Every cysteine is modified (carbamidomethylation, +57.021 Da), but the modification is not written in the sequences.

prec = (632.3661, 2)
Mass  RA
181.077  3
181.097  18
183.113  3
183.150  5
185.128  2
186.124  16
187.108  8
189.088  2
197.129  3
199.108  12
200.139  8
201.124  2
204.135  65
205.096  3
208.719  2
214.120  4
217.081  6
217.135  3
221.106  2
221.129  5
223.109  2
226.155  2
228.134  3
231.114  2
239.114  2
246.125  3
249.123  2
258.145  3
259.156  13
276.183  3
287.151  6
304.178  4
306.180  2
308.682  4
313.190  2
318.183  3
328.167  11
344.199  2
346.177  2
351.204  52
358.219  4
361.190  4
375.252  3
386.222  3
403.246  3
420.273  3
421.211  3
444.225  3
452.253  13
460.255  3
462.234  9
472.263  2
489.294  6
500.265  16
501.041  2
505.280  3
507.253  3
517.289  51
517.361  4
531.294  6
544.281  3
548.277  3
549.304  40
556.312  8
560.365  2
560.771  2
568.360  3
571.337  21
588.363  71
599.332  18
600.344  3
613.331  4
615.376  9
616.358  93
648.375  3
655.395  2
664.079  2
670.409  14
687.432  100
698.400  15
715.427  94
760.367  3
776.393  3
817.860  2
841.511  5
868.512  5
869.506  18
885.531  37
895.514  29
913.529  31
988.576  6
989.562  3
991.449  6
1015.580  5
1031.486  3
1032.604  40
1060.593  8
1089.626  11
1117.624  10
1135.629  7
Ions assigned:
204.14 y2
351.20 y3
452.25 y4
549.30 y5
648.38 y6
304.18 b2
403.25 b3
517.29 b4
616.36 b5
308.68 b5^2
715.43 b6
358.22 b6^2
913.53 b8
1060.59 b9
1117.62 b10
186.12 y2-H2O
187.11 y2-NH3
531.29 y5-H2O
472.26 y9-NH3^2
287.15 b2-NH3
386.22 b3-NH3
500.27 b4-NH3
599.33 b5-NH3
698.40 b6-NH3
895.51 b8-H2O
276.18 a2
375.25 a3
489.29 a4
588.36 a5
687.43 a6
885.53 a8
1032.60 a9
1089.63 a10
181.10 PT-H2O internal
197.13 VP internal
199.11 PT internal
205.10 FG internal
214.12 VN internal
221.13 TF-CO internal
231.11 TF-H2O internal
249.12 TF internal
313.19 VNV internal
328.17 PTF-H2O internal
346.18 PTF internal
361.19 FVN internal
460.26 FVNV internal
Rank 1: RFVNVVPTFGK (confidence 99%)
Calculated mass: 1262.7135 Da; From protein: Ubiquitin-like FUBI-ribosomal protein eS30 fusion protein (FAU, P62861); Residues: 115-125; Measured neutral mass: 1262.718 Da

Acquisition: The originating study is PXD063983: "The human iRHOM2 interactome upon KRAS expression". The analysed material came from Homo sapiens. Experimental condition: material: cells (anti-HA immunoprecipitate); genotype: empty vector; treatment: GFP control; medium: DMEM high glucose with 10% FBS; extract: anti-HA pull-down, on-bead tryptic digest. Protease: trypsin. Instrument used: Q Exactive. Fragmentation used: HCD.